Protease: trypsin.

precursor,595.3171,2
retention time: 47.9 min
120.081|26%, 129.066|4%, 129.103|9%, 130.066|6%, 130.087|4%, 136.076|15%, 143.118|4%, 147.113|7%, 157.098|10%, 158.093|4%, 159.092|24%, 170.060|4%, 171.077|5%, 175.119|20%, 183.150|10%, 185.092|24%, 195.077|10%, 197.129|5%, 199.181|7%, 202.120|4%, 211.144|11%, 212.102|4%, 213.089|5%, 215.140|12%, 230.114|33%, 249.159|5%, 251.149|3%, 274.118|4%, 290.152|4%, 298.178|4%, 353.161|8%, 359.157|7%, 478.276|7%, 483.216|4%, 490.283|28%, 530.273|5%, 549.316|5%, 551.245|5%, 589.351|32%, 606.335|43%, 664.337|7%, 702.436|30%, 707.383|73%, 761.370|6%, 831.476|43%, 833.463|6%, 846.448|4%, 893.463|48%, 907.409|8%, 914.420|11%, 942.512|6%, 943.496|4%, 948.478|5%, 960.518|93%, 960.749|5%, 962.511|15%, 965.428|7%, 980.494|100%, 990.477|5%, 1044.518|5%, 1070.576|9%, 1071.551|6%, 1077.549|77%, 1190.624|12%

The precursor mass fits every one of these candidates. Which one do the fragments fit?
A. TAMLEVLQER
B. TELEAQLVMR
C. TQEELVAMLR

C
Matched ions (b and y): 1 for A, 2 for B and 8 for C.

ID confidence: very high, 99%
Peaks accounted for:
y8: 960.518
y7: 831.476
b2: 230.114
y5: 589.351
y6: 702.436
y4: 490.283
y1: 175.119
y9-H2O: 1070.576
b3: 359.157
y8-H2O: 942.512
y9-NH3: 1071.551
b2-NH3: 213.089
y1-NH3: 158.093
a2: 202.120
b2-H2O: 212.102
y8-NH3: 943.496